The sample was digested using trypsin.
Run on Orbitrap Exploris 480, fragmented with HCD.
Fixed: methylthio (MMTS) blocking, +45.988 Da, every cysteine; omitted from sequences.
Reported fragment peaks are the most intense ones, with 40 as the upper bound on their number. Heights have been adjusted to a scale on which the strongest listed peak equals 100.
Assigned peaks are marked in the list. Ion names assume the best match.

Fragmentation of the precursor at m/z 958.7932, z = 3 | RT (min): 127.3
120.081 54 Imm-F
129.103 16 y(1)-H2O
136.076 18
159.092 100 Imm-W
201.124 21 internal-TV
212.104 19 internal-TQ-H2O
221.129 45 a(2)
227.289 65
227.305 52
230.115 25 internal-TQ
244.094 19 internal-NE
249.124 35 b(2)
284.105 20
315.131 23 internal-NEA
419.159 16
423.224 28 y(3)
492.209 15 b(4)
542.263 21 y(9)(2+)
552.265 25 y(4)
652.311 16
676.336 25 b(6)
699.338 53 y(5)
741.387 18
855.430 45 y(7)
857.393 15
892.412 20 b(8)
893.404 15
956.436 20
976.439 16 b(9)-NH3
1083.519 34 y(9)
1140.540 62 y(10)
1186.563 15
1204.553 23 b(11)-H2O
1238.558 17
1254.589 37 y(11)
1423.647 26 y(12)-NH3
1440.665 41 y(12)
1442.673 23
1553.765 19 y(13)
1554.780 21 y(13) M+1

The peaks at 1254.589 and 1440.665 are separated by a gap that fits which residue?
Difference 186.076, in line with tryptophan (W) (residue mass 186.079).

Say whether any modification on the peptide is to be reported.
None.

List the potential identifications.
TFNEALDTTQTVIWNGPMGVFEFEK 0.99

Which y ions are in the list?
y3, y4, y5, y7, y9, y10, y11, y12 and y13.

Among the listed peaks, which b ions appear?
b2, b4, b6 and b8.

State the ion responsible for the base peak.
That peak, m/z 159.092, is Imm-W: the immonium ion of tryptophan.

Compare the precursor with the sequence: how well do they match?
The calculated m/z is 958.7933, so the error is -0.1 ppm.